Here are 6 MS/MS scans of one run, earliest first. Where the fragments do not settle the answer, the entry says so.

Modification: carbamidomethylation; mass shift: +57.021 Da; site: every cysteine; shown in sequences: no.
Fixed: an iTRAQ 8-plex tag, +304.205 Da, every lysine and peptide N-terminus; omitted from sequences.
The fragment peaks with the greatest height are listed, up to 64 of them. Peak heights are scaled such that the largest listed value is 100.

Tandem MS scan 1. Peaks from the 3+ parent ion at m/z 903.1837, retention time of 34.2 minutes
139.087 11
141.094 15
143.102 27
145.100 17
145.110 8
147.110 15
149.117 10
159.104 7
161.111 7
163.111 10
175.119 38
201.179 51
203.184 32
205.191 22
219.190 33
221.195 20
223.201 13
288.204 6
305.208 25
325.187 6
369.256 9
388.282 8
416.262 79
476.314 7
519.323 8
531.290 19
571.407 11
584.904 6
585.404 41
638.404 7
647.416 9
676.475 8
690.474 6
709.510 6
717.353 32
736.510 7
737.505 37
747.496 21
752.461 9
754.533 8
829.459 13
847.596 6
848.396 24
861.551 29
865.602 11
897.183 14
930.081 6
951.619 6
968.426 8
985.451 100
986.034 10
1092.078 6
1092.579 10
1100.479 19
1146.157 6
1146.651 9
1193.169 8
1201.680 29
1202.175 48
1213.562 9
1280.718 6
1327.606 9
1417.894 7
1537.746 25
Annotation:
175.119: y1+
288.204: y2+
416.262: y3+
531.290: y4+
717.353: y6+
848.396: y7+
985.451: y8+
1100.479: y9+
1213.562: y10+
1327.606: y11+
1537.746: y13+
737.505: b1+
369.256: b1++
585.404: b2++
690.474: b4++
747.496: b5++
861.551: b7++
930.081: b8++
1146.157: b12++
968.426: y8-NH3+
1201.680: b13-NH3++
709.510: a1+
897.183: prec-NH3+++
325.187: internal-PLN
1146.651: b12++ isotope
1202.175: b13-NH3++ isotope
Assignment: KKPLNIDHMGEDQLR selected as M+1 [99%]
Formula: C97[13C]21H200N33[15N]3O33S
Explained intensity: 56%
Bonds covered: 12 of 14
Protein: Troponin T, slow skeletal muscle (TNNT1, Q75ZZ6)
Protein's organism: Sus scrofa
Residues whose order the peaks leave open: P3-L4, G10-E11

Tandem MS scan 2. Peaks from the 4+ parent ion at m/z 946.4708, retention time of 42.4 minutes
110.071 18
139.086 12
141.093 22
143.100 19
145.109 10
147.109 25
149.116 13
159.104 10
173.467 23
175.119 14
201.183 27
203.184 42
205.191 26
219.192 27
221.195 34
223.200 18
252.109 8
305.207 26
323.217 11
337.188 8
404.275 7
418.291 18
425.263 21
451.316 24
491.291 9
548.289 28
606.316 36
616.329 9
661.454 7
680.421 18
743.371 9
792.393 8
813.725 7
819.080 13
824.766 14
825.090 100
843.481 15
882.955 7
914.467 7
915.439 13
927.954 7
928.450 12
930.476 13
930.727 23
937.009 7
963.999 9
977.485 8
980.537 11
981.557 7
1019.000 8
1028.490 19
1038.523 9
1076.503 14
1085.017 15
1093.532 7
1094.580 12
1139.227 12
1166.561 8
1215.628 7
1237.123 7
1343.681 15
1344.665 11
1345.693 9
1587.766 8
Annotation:
451.316: y1+
680.421: y3+
843.481: y4+
980.537: y5+
1094.580: y6+
616.329: y7++
491.291: b1+
606.316: b2+
743.371: b3+
915.439: b5+
927.954: b10++
977.485: b11++
1344.665: b17++
110.071: imm(H)
928.450: b10++ isotope
Assignment: WDHGDKFECAVM[+15.9949]HEALHNHYTQK selected as M+1 [85%] / WDHGDKFECAVMH[+15.9949]EALHNHYTQK selected as M+1 [10%]
Formula: C146[13C]21H249N46[15N]3O47S2
Explained intensity: 21%
Bonds covered: 12 of 22
Residues whose order the peaks leave open: G4-D5, K6-A10, M12-L16, T21-Q22

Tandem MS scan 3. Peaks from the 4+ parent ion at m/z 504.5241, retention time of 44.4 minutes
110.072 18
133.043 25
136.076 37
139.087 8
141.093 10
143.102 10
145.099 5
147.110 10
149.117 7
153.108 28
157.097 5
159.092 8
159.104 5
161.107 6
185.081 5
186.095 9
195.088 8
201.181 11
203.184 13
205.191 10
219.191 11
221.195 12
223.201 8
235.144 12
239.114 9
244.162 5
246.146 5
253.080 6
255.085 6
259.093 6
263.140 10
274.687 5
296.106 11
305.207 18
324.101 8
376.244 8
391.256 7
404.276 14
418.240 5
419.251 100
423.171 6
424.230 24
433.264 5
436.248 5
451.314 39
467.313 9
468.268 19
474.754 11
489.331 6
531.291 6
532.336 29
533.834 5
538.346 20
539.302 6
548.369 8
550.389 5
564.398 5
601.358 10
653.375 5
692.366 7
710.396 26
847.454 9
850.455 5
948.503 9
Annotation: no assignments
Assignment: not identified

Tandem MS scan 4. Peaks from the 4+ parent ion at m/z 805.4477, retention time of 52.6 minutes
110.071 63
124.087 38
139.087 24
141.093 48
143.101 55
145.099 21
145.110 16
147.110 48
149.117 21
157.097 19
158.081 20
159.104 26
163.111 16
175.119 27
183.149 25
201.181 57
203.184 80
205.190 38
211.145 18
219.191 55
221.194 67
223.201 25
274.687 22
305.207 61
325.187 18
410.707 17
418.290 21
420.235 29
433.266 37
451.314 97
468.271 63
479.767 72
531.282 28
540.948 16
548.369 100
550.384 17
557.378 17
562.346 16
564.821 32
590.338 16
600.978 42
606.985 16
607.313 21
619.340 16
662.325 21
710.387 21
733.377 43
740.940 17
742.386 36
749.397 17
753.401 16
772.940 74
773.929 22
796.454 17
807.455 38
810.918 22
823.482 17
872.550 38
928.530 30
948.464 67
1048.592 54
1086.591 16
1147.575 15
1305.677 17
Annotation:
451.314: y1+
550.384: y2+
823.482: y5+
1048.592: y7+
740.940: y8++
928.530: y11++
433.266: b1+
619.340: b3+
733.377: b4+
948.464: b6+
796.454: y9-H2O++
531.282: b2-NH3+
Assignment: QN[+0.9840]ANSQLSTLFVEKPQSGEVK selected as M+1 [50%] / QNAN[+0.9840]SQLSTLFVEKPQSGEVK selected as M+1 [25%] / anything else [25%]

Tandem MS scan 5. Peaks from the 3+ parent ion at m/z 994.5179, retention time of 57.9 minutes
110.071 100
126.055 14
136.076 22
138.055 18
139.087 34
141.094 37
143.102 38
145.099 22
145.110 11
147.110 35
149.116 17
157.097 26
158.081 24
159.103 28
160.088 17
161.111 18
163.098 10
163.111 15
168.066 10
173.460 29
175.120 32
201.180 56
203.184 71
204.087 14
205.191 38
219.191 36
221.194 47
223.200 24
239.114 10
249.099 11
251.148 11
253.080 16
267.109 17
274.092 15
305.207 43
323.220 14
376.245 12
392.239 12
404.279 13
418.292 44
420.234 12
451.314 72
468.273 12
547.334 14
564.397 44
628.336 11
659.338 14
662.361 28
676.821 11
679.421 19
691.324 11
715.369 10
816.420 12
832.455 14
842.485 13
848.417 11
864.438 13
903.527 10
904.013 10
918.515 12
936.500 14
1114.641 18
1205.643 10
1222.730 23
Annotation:
451.314: y1+
564.397: y2+
679.421: y3+
842.485: y4+
1222.730: y8+
418.292: b1+
547.334: b2+
662.361: b3+
864.438: b5+
659.338: internal-PAVLYN[+0.9840]
110.071: imm(H)
136.076: imm(Y)
Assignment: IEDMAMM[+15.9949]THLHEPAVLYN[+0.9840]LK [40%] / IEDMAM[+15.9949]MTHLHEPAVLYN[+0.9840]LK [40%] / anything else [20%]

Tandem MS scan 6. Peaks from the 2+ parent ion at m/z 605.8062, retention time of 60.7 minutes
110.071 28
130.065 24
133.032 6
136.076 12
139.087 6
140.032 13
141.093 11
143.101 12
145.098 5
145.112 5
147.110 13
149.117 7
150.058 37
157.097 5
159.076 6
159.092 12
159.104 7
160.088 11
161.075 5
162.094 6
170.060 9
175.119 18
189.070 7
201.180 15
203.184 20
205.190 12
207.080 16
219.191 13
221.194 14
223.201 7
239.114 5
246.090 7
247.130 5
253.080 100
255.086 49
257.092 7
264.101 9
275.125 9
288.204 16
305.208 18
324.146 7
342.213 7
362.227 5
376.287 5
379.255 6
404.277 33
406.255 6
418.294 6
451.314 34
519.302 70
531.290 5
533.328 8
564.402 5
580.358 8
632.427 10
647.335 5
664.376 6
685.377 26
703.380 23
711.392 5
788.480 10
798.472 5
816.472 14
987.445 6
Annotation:
150.058: y1+
207.080: y2+
264.101: y3+
404.277: b1+
519.302: b2+
703.380: b4+
816.472: b5+
189.070: y2-H2O+
246.090: y3-H2O+
685.377: b4-H2O+
798.472: b5-H2O+
376.287: a1+
788.480: a5+
Assignment: VDPSIMGGM [99%]
Formula: C44[13C]7H87N12[15N]O16S2
Explained intensity: 29%
Bonds covered: 7 of 8
Residues whose order the peaks leave open: P3-S4

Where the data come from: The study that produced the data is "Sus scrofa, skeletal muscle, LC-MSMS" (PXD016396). The specimen is from Sus scrofa domesticus. Weaned piglets were fed a control diet (1.31% lysine), a lysine-deficient diet (0.83%), or a lysine-deficient diet followed by rescue with the control level, to test whether satellite cells and the mTORC1 pathway mediate lysine-driven muscle growth. Longissimus dorsi muscle from day 28 was analysed by 8-plex iTRAQ proteomics, with the three diet groups multiplexed in each run. Sample details: run type: fraction series; strain: Duroc x Landrace x Large White crossbred; material: longissimus dorsi skeletal muscle; multiplexed diets: control (1.31% lysine), lysine deficiency (0.83% lysine), lysine rescue, pooled reference; fraction: 14. Proteins were digested with trypsin. Fragment spectra were generated by HCD and measured on Orbitrap Fusion.